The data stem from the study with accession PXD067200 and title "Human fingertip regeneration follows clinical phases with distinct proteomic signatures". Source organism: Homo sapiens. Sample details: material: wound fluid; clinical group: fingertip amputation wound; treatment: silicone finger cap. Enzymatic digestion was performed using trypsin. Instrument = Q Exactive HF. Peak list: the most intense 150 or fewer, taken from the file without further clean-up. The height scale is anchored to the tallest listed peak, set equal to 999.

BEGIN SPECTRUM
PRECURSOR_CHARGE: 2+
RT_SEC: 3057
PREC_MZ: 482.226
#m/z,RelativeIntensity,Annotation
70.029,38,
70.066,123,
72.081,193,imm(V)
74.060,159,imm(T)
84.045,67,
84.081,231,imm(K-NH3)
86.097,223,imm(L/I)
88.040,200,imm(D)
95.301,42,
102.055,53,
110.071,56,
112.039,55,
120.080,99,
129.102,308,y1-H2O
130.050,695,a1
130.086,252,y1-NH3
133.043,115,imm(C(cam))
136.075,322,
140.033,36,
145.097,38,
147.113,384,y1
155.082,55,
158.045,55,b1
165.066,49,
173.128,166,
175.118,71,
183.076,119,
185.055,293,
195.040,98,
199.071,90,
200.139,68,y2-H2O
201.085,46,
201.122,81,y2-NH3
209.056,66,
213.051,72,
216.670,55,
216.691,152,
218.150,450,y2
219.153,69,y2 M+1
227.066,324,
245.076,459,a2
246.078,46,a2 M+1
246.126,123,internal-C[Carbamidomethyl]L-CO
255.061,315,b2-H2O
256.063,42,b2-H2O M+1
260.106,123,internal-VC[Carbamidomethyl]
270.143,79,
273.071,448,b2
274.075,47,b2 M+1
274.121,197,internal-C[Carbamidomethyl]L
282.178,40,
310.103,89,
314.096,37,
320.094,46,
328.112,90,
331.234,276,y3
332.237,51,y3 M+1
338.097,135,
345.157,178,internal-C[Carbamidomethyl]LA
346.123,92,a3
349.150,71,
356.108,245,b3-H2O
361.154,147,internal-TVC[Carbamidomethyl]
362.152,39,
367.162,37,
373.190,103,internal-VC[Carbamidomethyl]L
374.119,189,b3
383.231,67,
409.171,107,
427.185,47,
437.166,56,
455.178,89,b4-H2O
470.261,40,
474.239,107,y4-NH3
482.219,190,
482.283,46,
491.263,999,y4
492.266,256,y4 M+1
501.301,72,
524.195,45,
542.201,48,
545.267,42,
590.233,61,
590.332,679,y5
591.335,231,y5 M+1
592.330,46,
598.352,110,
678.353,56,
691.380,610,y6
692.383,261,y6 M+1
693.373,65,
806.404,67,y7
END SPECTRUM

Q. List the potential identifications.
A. [Acetyl]-DDTVC[Carbamidomethyl]LAK
P(correct): 90%
Close rivals: none close

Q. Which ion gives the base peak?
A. The ion observed at m/z 491.263 is y4. It represents the last 4 residues (CLAK), charge 1+.